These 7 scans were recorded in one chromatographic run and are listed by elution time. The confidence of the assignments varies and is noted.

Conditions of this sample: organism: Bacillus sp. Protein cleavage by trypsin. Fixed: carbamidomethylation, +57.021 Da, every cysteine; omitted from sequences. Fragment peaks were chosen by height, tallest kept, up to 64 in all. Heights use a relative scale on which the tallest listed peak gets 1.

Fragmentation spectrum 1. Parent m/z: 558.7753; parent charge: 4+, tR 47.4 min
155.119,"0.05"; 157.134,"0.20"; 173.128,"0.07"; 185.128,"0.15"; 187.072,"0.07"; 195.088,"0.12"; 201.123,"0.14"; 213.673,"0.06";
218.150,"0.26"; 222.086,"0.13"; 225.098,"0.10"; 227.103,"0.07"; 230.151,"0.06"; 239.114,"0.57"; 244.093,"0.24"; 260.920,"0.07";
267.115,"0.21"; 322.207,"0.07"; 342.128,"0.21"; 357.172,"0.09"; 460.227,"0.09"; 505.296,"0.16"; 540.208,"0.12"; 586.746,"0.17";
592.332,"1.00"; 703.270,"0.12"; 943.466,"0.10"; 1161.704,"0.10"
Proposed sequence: THADDYKPEDLQNISSSIAK, probability 0.90
Modifications: none
Calculated monoisotopic mass: 2231.0706 Da
Fragment annotation: 157.13 [IA-CO internal] | 185.13 [IA internal] | 187.07 [AD internal] | 201.12 [y2-NH3] | 218.15 [y2] | 227.10 [PE internal] | 239.11 [b2] | 342.13 [PED internal] | 505.30 [y5] | 540.21 [b5] | 586.75 [b10++] | 592.33 [y6] | 703.27 [b6]

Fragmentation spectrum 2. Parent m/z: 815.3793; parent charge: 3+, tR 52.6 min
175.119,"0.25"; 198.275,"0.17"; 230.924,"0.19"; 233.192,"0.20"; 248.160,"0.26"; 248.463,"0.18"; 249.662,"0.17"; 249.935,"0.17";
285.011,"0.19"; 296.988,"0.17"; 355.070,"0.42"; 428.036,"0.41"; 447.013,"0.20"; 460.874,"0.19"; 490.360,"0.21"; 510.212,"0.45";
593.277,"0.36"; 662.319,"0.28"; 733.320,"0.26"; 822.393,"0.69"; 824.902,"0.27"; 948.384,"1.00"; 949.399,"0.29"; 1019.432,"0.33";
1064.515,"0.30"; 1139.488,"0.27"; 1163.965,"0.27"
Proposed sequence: SHHEDADGVALTFELTQSEETK, probability 0.90
Modifications: none
Calculated monoisotopic mass: 2443.1139 Da
Fragment annotation: 248.16 [y2] | 510.21 [b10++] | 593.28 [y5] | 822.39 [y7] | 948.38 [b9] | 1019.43 [b10] | 1064.52 [y9]

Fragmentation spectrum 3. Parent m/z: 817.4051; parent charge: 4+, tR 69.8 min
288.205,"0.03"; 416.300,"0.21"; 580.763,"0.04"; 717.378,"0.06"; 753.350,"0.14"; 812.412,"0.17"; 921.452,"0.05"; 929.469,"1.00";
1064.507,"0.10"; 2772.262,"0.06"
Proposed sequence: HATNSELLCEAFLHAFTGQPLPDDADLRK, probability 0.90
Modifications: only the fixed ones
Calculated monoisotopic mass: 3265.5826 Da
Fragment annotation: 416.30 [y3] | 717.38 [y6] | 753.35 [b7] | 812.41 [b22+++] | 921.45 [b16++] | 929.47 [y8] | 1064.51 [b19++]

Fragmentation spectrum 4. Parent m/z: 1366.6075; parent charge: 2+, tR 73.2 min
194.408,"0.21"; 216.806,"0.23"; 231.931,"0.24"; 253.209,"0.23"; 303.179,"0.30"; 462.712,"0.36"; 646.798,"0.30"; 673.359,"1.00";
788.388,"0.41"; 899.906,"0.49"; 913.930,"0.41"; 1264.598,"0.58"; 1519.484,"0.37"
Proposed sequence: DFNNEQNYSDQIAYEIDQEIQR, probability 0.60 / none of these, probability 0.40
Fragment annotation: 303.18 [y2] | 673.36 [y5] | 788.39 [y6] | 1264.60 [y10]

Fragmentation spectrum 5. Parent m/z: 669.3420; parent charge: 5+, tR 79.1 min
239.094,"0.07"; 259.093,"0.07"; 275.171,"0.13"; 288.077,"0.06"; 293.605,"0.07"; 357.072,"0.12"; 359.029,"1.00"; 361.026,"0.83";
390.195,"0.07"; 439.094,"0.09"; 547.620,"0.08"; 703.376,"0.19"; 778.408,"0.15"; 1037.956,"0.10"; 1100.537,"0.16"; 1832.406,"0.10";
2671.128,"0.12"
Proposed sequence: IAQVQYLVDGLEEIGVVCQQAGGHAAFVDAGK, probability 0.60 / none of these, probability 0.40
Fragment annotation: 275.17 [y3] | 390.20 [y4] | 703.38 [b6] | 778.41 [y8] | 1100.54 [y12]

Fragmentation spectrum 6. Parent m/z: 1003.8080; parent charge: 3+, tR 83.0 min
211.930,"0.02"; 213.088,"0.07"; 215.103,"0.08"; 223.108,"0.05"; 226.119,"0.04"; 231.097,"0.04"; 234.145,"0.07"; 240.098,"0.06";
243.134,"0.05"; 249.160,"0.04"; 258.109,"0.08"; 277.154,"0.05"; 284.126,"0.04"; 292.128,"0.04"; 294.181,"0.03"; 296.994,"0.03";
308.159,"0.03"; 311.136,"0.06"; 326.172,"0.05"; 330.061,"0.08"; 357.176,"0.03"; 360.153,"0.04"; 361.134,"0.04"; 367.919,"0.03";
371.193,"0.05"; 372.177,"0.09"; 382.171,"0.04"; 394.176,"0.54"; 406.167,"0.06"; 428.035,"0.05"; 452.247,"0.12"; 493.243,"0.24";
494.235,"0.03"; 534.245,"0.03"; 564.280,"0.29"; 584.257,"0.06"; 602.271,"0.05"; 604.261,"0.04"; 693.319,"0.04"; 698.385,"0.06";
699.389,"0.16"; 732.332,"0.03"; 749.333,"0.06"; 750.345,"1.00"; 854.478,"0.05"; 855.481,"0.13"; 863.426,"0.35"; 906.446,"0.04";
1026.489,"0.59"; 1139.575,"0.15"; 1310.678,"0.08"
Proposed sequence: ETLEEFYQQAATSSADVIYLGEAVCSK, probability 0.90
Modifications: only the fixed ones
Calculated monoisotopic mass: 3008.3961 Da
Fragment annotation: 213.09 [b2-H2O] | 215.10 [DV internal] | 231.10 [b2] | 234.15 [y2] | 240.10 [GEA-H2O internal] | 243.13 [LE internal] | 249.16 [IY-CO internal] | 258.11 [GEA internal] | 277.15 [IY internal] | 292.13 [YQ internal] | 311.14 [FY internal] | 326.17 [b3-H2O] | 357.18 [GEAV internal] | 361.13 [SSAD internal] | 371.19 [LGEA internal] | 372.18 [LEE internal] | 394.18 [y3] | 493.24 [y4] | 564.28 [y5] | 584.26 [b5-H2O] | 602.27 [b5] | 693.32 [y6] | 732.33 [y7-H2O] | 749.33 [b6] | 750.35 [y7] | 863.43 [y8] | 1026.49 [y9] | 1139.58 [y10]

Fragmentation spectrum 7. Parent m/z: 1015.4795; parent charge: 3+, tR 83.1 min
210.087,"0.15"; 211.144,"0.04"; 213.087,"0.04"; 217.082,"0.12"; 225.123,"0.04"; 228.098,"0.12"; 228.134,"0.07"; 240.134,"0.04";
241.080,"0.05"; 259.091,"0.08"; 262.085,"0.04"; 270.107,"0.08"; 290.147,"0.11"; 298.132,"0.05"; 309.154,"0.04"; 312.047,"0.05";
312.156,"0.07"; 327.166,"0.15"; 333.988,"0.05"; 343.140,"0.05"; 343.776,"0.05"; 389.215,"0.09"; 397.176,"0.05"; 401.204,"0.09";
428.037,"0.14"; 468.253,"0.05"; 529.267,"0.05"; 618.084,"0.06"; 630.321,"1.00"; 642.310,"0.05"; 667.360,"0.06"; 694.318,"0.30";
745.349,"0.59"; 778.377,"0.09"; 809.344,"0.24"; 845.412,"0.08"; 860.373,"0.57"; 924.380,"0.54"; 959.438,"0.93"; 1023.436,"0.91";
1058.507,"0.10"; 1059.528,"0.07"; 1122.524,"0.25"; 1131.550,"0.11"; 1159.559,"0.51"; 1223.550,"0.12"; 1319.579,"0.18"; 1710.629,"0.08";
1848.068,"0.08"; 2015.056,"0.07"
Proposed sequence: GTSVFSGQVGELVASELCTVVDDGTM[+15.9949]VDR, probability 0.90
Modifications: oxidation on M26
Calculated monoisotopic mass: 3043.4114 Da
Fragment annotation: 228.10 [b3-H2O] | 290.15 [y2] | 327.17 [b4-H2O] | 389.22 [y3] | 401.20 [ASEL internal] | 630.32 [y6-CH4SO] | 694.32 [y6] | 745.35 [y7-CH4SO] | 809.34 [y7] | 845.41 [b9-H2O] | 860.37 [y8-CH4SO] | 924.38 [y8] | 959.44 [y9-CH4SO] | 1023.44 [y9] | 1058.51 [y10-CH4SO] | 1122.52 [y10] | 1159.56 [y11-CH4SO] | 1223.55 [y11]